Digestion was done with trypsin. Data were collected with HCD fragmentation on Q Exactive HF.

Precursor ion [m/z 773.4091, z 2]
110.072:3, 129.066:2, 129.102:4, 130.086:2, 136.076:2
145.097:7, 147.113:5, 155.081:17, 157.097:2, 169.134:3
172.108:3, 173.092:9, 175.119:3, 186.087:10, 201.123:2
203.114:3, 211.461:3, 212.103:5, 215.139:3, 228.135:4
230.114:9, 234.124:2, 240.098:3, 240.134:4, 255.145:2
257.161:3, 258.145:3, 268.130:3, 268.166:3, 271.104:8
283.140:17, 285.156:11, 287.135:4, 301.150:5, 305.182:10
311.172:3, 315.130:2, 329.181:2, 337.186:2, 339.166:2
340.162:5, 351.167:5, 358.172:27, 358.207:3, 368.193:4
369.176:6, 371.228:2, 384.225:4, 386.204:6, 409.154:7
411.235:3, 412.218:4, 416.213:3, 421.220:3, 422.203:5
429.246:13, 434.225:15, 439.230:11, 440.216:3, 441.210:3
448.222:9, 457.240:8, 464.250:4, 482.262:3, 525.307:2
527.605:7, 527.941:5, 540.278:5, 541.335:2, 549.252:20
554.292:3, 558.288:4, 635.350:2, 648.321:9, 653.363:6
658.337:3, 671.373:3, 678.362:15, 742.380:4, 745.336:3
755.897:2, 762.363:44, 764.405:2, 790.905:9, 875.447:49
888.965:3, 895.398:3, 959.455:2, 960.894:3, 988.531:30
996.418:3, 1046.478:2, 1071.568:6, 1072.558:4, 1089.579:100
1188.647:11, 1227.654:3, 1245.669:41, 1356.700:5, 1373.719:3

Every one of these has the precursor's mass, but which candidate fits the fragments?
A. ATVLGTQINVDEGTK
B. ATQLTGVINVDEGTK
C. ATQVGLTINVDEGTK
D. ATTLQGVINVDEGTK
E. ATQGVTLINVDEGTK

E

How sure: confident, 99%
Explained peaks: 129.102 -> y1-H2O | 130.086 -> y1-NH3 | 145.097 -> a2 | 147.113 -> y1 | 155.081 -> b2-H2O | 157.097 -> int GV | 173.092 -> b2 | 186.087 -> int QG | 201.123 -> int VT | 212.103 -> int TQ-H2O | 215.139 -> int TL | 228.135 -> int IN | 230.114 -> int TQ | 240.134 -> int GVT-H2O | 258.145 -> int GVT | 283.140 -> b3-H2O | 285.156 -> int QGV | 287.135 -> int TQG | 301.150 -> b3 | 305.182 -> y3 | 340.162 -> b4-H2O | 358.172 -> b4 | 371.228 -> int GVTL | 386.204 -> int TQGV | 416.213 -> y4-H2O | 429.246 -> a5 | 434.225 -> y4 | 439.230 -> b5-H2O | 440.216 -> b5-NH3 | 457.240 -> b5 | 540.278 -> b6-H2O | 549.252 -> y5 | 558.288 -> b6 | 648.321 -> y6 | 653.363 -> b7-H2O | 671.373 -> b7 | 678.362 -> y13-H2O^2 | 745.336 -> y7-NH3 | 762.363 -> y7 | 764.405 -> prec-H2O^2 | 875.447 -> y8 | 988.531 -> y9 | 1071.568 -> y10-H2O | 1072.558 -> y10-NH3 | 1089.579 -> y10 | 1188.647 -> y11 | 1227.654 -> y12-H2O | 1245.669 -> y12 | 1356.700 -> y13-NH3 | 1373.719 -> y13